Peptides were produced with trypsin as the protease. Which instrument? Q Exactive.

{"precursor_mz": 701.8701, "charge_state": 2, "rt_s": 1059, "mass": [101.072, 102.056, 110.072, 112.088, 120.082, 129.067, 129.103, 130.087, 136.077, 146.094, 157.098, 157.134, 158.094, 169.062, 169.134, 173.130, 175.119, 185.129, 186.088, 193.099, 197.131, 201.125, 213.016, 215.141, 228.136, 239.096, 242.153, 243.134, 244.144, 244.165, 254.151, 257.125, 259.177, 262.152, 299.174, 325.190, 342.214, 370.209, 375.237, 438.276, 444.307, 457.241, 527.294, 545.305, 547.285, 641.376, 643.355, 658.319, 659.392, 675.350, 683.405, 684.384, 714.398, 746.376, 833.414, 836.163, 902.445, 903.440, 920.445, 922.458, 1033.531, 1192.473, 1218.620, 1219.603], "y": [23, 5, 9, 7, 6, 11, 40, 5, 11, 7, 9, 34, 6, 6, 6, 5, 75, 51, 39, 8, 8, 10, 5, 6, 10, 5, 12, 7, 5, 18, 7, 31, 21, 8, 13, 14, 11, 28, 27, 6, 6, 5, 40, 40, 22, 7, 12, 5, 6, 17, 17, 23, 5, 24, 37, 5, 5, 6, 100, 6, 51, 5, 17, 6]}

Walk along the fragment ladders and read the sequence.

Precursor record: m/z 701.8701 | charge 2+ | neutral mass 1401.726 Da.

The y series is read from the C-terminus and starts from water plus a proton (19.018):
y1 175.119: +156.101 = R
y2 262.152: +87.033 = S
y3 375.237: +113.085 = L/I
y5 547.285: +172.048 = perhaps D + G (order unknown)
y6 675.350: +128.065 = Q
y7 746.376: +71.026 = A
y8 833.414: +87.038 = S
y9 920.445: +87.031 = S
y10 1033.531: +113.086 = L/I
y12 1218.620: +185.089 = perhaps A + N, or G + Q (order unknown)
Taking the last y ion from MH+ leaves 184.11 = perhaps A + L/I (order unknown)

The b ladder begins at 1.007 (a proton) and is read from the N-terminus:
b2 185.129: +184.122 = perhaps A + L/I (order unknown)
b3 242.153: +57.024 = G
b4 370.209: +128.056 = Q

These singly charged ions give only part of the sequence: [184.122]GQLSSAQ[172.048]LSR. L is written for L/I.

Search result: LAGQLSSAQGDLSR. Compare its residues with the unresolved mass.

184.122 = LA (calculated 184.121)
172.048 = GD (calculated 172.048)
Its calculated mass is 1401.721 Da, and the precursor gives 1401.726.

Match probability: 99%
Peak labels: 101.072 = immonium Q | 112.088 = immonium R-NH3 | 129.067 = internal AG | 157.134 = a2 | 158.094 = y1-NH3 | 173.130 = internal LS-CO | 175.119 = y1 | 185.129 = b2 | 186.088 = internal GQ | 201.125 = internal LS | 242.153 = b3 | 244.144 = y2-H2O | 257.125 = internal AGQ | 262.152 = y2 | 299.174 = internal GQL | 342.214 = a4 | 370.209 = b4 | 375.237 = y3 | 547.285 = y5 | 658.319 = y6-NH3 | 675.350 = y6 | 746.376 = y7 | 833.414 = y8 | 920.445 = y9 | 1033.531 = y10 | 1218.620 = y12